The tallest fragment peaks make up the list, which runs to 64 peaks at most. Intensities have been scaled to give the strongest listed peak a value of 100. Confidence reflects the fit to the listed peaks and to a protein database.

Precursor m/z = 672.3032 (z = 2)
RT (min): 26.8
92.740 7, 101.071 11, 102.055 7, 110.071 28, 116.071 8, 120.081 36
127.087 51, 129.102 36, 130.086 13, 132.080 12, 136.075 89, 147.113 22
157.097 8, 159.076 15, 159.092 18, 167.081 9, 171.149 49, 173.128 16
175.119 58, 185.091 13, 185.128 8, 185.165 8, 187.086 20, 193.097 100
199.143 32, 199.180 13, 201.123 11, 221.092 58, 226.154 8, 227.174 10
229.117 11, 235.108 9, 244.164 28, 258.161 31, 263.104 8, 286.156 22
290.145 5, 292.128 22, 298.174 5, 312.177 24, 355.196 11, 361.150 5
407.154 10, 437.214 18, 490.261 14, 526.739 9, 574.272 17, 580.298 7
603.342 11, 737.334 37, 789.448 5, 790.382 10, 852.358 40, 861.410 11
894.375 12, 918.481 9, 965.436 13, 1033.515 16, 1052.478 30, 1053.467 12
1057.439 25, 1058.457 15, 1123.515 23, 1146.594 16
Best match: GYASLDYHFDR
ID confidence: 99%
Modifications: none; Calculated monoisotopic mass: 1342.5942 Da; Error: -1.8 ppm; Explained intensity: 49%; Cleavages seen: 8 of 10; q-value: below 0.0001; Residues whose order the peaks leave open: G1-Y2, S4-L5
Peak assignments: 110.071 imm(H), 120.081 imm(F), 136.075 imm(Y), 159.076 int. AS, 173.128 int. SL-CO, 175.119 y1, 193.097 a2, 201.123 int. SL, 221.092 b2, 229.117 int. LD, 235.108 int. YA, 263.104 int. FD, 290.145 y2, 292.128 b3, 361.150 b4-H2O, 437.214 y3, 526.739 y8(2+), 574.272 y4, 737.334 y5, 852.358 y6, 1052.478 y8, 1123.515 y9

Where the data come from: Enzymatic digestion was performed using trypsin. The instrument was Q Exactive.